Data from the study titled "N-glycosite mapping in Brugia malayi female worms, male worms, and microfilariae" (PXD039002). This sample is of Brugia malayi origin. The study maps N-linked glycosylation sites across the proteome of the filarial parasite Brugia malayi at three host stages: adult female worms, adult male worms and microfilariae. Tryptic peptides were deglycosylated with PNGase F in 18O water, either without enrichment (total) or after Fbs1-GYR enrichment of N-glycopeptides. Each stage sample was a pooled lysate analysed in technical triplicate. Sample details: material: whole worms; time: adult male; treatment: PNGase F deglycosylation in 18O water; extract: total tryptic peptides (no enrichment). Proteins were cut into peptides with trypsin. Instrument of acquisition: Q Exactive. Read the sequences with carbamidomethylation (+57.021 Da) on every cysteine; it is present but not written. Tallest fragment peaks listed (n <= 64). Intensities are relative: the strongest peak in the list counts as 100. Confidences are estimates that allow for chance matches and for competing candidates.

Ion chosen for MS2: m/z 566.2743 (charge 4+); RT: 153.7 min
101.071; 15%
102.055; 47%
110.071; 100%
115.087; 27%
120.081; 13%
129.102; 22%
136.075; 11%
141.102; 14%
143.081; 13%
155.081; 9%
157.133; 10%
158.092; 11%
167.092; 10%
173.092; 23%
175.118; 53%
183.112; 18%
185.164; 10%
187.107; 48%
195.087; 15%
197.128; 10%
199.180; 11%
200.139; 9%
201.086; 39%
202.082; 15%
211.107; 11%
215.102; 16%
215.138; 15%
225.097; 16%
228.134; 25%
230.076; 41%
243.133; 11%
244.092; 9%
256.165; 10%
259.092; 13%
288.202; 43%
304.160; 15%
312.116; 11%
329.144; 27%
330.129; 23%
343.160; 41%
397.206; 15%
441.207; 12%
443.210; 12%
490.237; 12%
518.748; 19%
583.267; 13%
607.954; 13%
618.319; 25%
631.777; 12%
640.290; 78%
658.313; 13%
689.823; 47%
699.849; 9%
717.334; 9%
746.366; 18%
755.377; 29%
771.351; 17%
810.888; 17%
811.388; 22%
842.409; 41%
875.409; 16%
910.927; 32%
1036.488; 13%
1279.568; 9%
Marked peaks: {"y1 +R": 175.12, "y2 +I": 288.20, "y5 +SNE": 618.32, "y6 +H": 755.38, "y7 +S": 842.41, "y8^2+ +H": 490.24, "y9 +G": 1036.49, "y9^2+": 518.75, "y10^2+ +E": 583.27, "y11 +N": 1279.57, "y11^2+": 640.29, "y12^2+ +V": 689.82, "y13^2+ +L": 746.37, "y14^2+ +E": 810.89, "y15^2+ +E": 875.41, "y16^2+ +A": 910.93, "b2 +IN": 228.13, "b3 +D": 343.16, "b7": 771.35, "y1-17": 158.09, "y11-17^2+": 631.78, "b2-17": 211.11, "a2": 200.14, "int. GH-28": 167.09, "int. AE-28": 173.09, "int. DV-28": 187.11, "int. GH": 195.09, "int. AE": 201.09, "int. SN": 202.08, "int. DV": 215.10, "int. EL-28": 215.14, "int. HS": 225.10, "int. ND": 230.08, "int. EL": 243.13, "int. NE": 244.09, "int. EE": 259.09, "int. AEE-18": 312.12, "int. NDV": 329.14, "int. AEE": 330.13, "int. AEEL": 443.21, "E immonium": 102.06, "H immonium": 110.07, "y14^2+ M+1": 811.39}
Candidates:
* INDVAEELVNEGHSHSNEIR: 99%
Mods: none; Error: +0.4 ppm; Explained intensity: 80%; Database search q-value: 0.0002; Stretches of unproven order: I1-N2, S16-E18